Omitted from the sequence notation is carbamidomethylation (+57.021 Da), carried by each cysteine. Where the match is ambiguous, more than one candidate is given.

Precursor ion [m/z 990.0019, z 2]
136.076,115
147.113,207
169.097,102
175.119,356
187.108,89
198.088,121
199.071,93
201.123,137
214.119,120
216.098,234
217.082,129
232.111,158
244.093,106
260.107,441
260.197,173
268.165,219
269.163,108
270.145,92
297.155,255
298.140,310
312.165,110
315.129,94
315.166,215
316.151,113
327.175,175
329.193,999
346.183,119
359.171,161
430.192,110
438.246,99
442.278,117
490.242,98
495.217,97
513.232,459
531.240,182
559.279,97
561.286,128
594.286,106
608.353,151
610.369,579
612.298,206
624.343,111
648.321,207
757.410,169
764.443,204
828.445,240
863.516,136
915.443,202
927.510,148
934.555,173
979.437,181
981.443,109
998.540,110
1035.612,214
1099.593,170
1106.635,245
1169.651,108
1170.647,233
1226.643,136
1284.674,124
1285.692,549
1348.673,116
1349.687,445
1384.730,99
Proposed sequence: DTVNTVYATAVAM(+31.99)PALPGR
Posterior probability: 75%
Neutral mass: 1977.989 Da
Annotated peaks: [(329.193, "y(3)"), (610.369, "y(6)"), (513.232, "b(5)-H2O"), (1349.687, "y(13)"), (175.119, "y(1)"), (298.140, "b(3)-H2O"), (297.155, "internal TVN-H2O"), (268.165, "internal LPG"), (315.166, "internal TVN"), (612.298, "b(6)-H2O"), (531.240, "b(5)"), (217.082, "b(2)"), (442.278, "y(4)"), (136.076, "Imm-Y"), (316.151, "b(3)"), (430.192, "b(4)"), (312.165, "y(3)-NH3"), (199.071, "b(2)-H2O")]

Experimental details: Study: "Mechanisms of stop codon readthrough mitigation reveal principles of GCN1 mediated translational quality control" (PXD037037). The study's record names Caenorhabditis elegans and Homo sapiens. The digestion used trypsin. Acquisition details: instrument Q Exactive HF, fragmentation HCD.